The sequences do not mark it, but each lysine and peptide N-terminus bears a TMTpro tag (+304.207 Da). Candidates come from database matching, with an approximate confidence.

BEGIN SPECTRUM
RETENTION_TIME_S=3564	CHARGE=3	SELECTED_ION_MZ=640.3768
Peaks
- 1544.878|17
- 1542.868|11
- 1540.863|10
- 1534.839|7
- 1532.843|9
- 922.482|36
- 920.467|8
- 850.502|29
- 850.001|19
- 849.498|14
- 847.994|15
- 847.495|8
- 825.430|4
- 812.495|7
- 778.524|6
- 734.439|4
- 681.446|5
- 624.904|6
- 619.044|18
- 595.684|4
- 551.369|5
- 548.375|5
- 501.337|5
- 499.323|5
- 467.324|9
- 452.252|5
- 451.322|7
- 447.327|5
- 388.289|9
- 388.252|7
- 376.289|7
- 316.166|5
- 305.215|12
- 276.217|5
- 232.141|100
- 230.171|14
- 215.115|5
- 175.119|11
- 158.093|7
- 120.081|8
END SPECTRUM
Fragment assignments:
- 120.081: imm(F)
- 158.093: y1-17
- 175.119: y1
- 215.115: y2-17
- 232.141: y2
- 305.215: cleaved tag
- 316.166: int PAF
- 452.252: b1
- 499.323: b3(2+)
- 501.337: b2-64
- 619.044: prec-64(3+)
- 734.439: y10(2+)
- 825.430: y7
- 922.482: y8
Likeliest peptide: M[Oxidation]LKPAFIFDGR
ID confidence: 0.99
Modified residues: oxidation on M1
Calculated mass: 1918.0996 Da
Bond coverage: 5 of 10
Source protein: UDP-glucose 6-dehydrogenase (Ugdh, O70475)
Location: 432-442
Measured neutral mass: 1918.109 Da
Order taken from the database: L2-K3, A5-D9

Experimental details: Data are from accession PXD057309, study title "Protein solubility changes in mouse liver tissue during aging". Organism: Mus musculus. Recorded for this sample: run type: fraction series; material: liver; fraction: 22. Protease: trypsin. How were the spectra acquired? On Orbitrap Exploris 480, using HCD.